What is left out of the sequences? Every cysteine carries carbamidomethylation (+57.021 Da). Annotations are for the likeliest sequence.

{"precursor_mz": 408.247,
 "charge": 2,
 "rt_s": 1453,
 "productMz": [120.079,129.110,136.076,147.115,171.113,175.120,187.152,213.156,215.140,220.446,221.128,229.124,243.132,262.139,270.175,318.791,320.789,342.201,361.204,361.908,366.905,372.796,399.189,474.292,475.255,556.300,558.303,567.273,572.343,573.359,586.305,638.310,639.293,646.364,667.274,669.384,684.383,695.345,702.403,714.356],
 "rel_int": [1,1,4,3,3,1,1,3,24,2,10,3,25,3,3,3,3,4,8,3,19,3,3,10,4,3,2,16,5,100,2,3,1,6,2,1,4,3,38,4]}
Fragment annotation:
147.115,y1
262.139,y2
361.204,y3
474.292,y4
573.359,y5
702.403,y6
243.132,b2
342.201,b3
669.384,b6
684.383,y6-H2O
215.140,a2
ID: IEVLVDK, probability 99%
PTMs: none | Formula: C37H66N8O12 | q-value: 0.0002 | Neutral mass: 814.479 Da | Order not shown by the fragments: none

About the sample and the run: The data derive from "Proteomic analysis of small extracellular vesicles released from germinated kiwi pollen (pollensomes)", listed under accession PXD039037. The sample material stems from Actinidia chinensis. Sample details: material: extracellular vesicles from pollen; treatment: germinated pollen; medium: germination medium (10% sucrose, boric acid, calcium nitrate). Protein cleavage by trypsin. Measurements were performed with TripleTOF 6600 as the instrument.